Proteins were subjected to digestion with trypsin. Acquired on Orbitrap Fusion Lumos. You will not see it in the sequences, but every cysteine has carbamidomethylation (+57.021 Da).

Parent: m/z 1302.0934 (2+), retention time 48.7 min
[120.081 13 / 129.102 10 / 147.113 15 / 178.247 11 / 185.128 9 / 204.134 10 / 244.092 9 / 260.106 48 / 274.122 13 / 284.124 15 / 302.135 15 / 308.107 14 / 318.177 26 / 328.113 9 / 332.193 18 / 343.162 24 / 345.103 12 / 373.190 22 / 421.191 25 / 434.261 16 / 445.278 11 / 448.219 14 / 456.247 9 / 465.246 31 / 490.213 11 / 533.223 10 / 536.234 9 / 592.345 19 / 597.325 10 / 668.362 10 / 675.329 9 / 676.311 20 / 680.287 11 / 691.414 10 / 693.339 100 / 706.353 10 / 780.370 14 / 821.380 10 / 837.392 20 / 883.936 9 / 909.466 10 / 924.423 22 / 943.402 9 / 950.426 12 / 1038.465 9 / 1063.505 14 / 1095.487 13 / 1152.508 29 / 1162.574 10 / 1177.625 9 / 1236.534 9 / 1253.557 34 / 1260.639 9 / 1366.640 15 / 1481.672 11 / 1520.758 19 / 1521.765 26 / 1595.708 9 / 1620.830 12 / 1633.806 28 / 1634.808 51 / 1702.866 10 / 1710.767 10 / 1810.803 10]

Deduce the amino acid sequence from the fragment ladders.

The precursor m/z of 1302.0934 at charge 2+ translates to a neutral mass of 2602.172 Da.

Start at 19.018 (water plus a proton) and follow the y series from the C-terminus:
y1 147.113: +128.095 = K
y2 204.134: +57.021 = G
y3 318.177: +114.043 = N
y4 465.246: +147.069 = F
y6 693.339: +228.093 = perhaps D + L/I, or E + V, or M + P, or N + N (order unknown)
y7 780.370: +87.031 = S
y8 837.392: +57.022 = G
y9 924.423: +87.031 = S
y10 1038.465: +114.042 = N
y11 1095.487: +57.022 = G
y12 1152.508: +57.021 = G
y13 1253.557: +101.049 = T
y14 1366.640: +113.083 = L/I
y15 1481.672: +115.032 = D
y16 1595.708: +114.036 = N
y18 1810.803: +215.095 = perhaps N + T, or Q + S (order unknown)
Remainder from the last y ion to MH+: 792.38 = unidentified residues

The b series goes from the N-terminus, and its starting value is a proton (1.007):
b2 260.106: +259.099 = perhaps C(+57.02) + V, or M + Q (order unknown)
b3 373.190: +113.084 = L/I
b4 533.223: +160.033 = C(+57.02)
b5 680.287: +147.064 = F

Given the precursor mass, the b ion at 680.287 and the y ion at 1810.803 break bonds that are 113.10 apart: L/I

Together the steps give [259.099 Da]LCFL[215.095 Da]NDLTGGNSGS[228.093 Da]FNGK, with each open stretch written as its mass. L is written for L/I.

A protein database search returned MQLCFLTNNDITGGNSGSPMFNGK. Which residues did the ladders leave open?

259.099: MQ, 259.099 by calculation
215.095: TN, 215.091 by calculation
228.093: PM, 228.093 by calculation
Total: 2602.161 Da calculated, 2602.172 Da from the precursor.

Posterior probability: 0.99
Matched peaks:
y1: 147.11
y2: 204.13
y3: 318.18
y4: 465.25
y6: 693.34
y7: 780.37
y8: 837.39
y9: 924.42
y10: 1038.47
y11: 1095.49
y12: 1152.51
y13: 1253.56
y14: 1366.64
y15: 1481.67
y16: 1595.71
y18: 1810.80
b2: 260.11
b3: 373.19
b4: 533.22
b5: 680.29
y1-H2O: 129.10
y4-NH3: 448.22
y6-NH3: 676.31
y13-NH3: 1236.53
internal LC: 274.12
internal CF: 308.11
internal NDI: 343.16
internal LCF: 421.19
internal PMFN: 490.21
imm F: 120.08